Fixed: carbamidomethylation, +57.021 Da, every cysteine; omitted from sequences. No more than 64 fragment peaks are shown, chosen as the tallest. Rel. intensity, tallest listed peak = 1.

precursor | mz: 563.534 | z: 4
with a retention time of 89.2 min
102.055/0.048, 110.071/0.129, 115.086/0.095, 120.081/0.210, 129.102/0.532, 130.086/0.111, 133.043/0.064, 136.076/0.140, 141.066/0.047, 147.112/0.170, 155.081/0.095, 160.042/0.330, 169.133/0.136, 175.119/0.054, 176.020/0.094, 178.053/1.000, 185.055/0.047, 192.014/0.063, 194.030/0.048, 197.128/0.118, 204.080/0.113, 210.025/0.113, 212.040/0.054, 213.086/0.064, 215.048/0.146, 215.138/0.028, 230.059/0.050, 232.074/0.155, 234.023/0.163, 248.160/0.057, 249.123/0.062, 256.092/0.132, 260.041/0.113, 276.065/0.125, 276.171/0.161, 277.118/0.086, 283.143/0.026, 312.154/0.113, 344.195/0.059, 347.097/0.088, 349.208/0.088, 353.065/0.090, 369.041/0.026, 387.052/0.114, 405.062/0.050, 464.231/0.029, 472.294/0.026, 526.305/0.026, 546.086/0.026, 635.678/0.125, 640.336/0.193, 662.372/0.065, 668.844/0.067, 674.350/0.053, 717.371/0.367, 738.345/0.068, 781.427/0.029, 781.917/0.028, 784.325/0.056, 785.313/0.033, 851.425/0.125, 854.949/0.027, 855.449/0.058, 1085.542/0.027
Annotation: {"y1": 147.112, "y2": 248.160, "y3": 349.208, "y4": 464.231, "y6": 662.372, "y12(2+)": 640.336, "y13(2+)": 668.844, "y14(2+)": 717.371, "y15(2+)": 781.427, "y16(2+)": 854.949, "y18(3+)": 635.678, "b2": 232.074, "b3": 347.097, "y1-H2O": 129.102, "y1-NH3": 130.086, "a2": 204.080, "internal DPV": 312.154, "internal PVF": 344.195, "internal PVFK": 472.294, "imm(H)": 110.071, "imm(F)": 120.081, "imm(C(cam))": 133.043}
Suggested sequence: ACDPVFKPGPPTNAHVVDTTK - 99%
Chemical formula: C99H155N27O31S | Calculated mass: 2250.1103 Da | Explained intensity: 39% | Bonds covered: 12 of 20 | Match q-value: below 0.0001 | Protein: Titin (Ttn, A2ASS6) | Residues: 25702-25722 | Organism: Mus musculus | Precursor neutral mass: 2250.107 Da

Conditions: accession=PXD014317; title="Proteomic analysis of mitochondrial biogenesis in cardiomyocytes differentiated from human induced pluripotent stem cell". The study's record names Homo sapiens and Mus musculus. Sample conditions: material: heart; time: adult (90 days); extract: mitochondria-enriched protein extract. The digesting enzyme was trypsin. The experiment used Q Exactive as its mass spectrometer.